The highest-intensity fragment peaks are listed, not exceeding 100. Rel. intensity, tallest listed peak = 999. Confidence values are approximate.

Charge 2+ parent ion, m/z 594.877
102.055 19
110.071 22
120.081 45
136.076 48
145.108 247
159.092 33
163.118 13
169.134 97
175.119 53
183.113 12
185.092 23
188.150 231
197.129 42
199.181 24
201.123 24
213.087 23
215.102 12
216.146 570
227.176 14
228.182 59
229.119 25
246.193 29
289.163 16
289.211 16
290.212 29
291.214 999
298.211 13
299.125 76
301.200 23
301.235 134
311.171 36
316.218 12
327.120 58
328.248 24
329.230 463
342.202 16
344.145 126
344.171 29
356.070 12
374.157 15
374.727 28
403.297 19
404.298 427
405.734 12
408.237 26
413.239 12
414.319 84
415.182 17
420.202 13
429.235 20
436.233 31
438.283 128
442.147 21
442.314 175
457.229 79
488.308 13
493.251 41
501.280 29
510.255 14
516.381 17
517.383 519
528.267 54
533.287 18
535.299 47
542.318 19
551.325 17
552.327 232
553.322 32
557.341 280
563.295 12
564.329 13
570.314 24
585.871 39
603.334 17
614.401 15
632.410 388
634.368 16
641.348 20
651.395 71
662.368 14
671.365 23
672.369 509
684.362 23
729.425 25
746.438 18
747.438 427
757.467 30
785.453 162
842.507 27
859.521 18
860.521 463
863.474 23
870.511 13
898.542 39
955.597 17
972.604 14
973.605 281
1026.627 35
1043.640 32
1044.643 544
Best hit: [+144.1021]-AILDDLLK[+144.1021]
Probability: 99%
Close rivals: none in contention
Cleavages seen: 7 of 7
Protein's organism: Mus musculus
Stretches of unproven order: none
Assignments: 145.11 -> intact tag; 188.15 -> a1; 199.18 -> int IL-28; 201.12 -> int LD-28; 216.15 -> b1; 227.18 -> int IL; 229.12 -> int LD; 291.21 -> y1; 301.24 -> a2; 329.23 -> b2; 342.20 -> int ILD; 344.15 -> int LDD; 404.30 -> y2; 414.32 -> a3; 442.31 -> b3; 457.23 -> int ILDD; 517.38 -> y3; 557.34 -> b4; 585.87 -> parent-18^2; 614.40 -> y4-18; 632.41 -> y4; 672.37 -> b5; 729.43 -> y5-18; 747.44 -> y5; 785.45 -> b6; 842.51 -> y6-18; 860.52 -> y6; 898.54 -> b7; 955.60 -> y7-18; 973.61 -> y7

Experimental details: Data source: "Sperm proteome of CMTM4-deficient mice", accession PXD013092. organism=Mus musculus. The sample: material: sperm; itraq mix: Cmtm4 knockout and wild type. Proteolysis was carried out with trypsin. The peptides were measured on Q Exactive.